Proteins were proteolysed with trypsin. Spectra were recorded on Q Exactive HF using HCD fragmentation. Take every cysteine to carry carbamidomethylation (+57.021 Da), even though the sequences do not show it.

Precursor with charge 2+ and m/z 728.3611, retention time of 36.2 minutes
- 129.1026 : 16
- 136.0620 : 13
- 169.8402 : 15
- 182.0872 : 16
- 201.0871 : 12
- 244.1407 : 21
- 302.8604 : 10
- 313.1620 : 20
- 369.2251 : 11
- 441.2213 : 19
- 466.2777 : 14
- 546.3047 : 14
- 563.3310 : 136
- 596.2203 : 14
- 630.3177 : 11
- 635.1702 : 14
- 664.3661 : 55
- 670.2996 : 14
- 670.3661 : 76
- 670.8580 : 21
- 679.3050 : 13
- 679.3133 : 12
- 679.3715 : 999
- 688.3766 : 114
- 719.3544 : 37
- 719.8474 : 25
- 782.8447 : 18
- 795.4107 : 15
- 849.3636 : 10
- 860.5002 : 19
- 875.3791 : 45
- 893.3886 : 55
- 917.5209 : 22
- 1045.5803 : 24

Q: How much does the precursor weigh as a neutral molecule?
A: By the relation M = (m/z − 1.00728) × 2, M is 1454.708 Da.

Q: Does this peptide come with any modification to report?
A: Yes, the peptide has phosphorylation on S3.

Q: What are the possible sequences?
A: RSS(ph)QGPTVPPPPR
Est. probability: 90%
Other contenders: RS(ph)SQGPTVPPPPR, 5%

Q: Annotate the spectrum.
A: y3 +PPR (369.2251), y4 +P (466.2777), y5 +P (563.3310), y8 +PTV (860.5002), y9 +G (917.5209), y10 +Q (1045.5803), b2 +RS (244.1407), b5 +S(ph)QG (596.2203), b8 +PTV (893.3886), y5-NH3 (546.3047), b3-H3PO4 (313.1620), b4-H3PO4 (441.2213), b8-H3PO4 (795.4107), b8-H2O (875.3791), prec-H3PO4²⁺ (679.3715), prec-H2O²⁺ (719.3544), prec-NH3²⁺ (719.8474)

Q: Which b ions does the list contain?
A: b2, b5 and b8.

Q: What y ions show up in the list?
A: y3, y4, y5, y8, y9 and y10.

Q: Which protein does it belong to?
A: Transmembrane protein 163 (TMEM163, Q8TC26), residues 10 to 22.

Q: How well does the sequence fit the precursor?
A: Expected m/z 728.3588; deviation +3.1 ppm.